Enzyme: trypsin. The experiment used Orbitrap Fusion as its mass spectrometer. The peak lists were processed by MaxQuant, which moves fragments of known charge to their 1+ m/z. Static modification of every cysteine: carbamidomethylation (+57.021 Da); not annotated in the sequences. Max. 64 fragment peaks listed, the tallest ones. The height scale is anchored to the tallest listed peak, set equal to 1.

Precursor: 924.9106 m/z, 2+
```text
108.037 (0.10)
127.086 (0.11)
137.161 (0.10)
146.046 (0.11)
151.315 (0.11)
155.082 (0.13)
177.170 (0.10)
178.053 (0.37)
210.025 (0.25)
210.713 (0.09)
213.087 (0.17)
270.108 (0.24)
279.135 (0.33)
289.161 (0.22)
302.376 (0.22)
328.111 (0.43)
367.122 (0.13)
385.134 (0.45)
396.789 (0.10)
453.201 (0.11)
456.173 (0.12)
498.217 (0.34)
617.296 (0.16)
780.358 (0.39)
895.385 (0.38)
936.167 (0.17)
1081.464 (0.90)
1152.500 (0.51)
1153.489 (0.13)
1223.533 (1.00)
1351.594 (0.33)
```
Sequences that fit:
- GPDDLQAAWDYAQEGGR [99%]
Chemical formula: C79H113N23O29 | Monoisotopic mass: 1847.8075 Da | Error: -0.4 ppm | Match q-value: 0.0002 | Measured neutral mass: 1847.807 Da
Annotated peaks: {"a2": 127.086, "b2": 155.082, "PD internal": 213.087, "b3": 270.108, "y3": 289.161, "PDD internal": 328.111, "b4-H2O": 367.122, "b4": 385.134, "b5": 498.217, "y6": 617.296, "y7": 780.358, "y8": 895.385, "y9": 1081.464, "y10": 1152.500, "y11": 1223.533, "y12": 1351.594}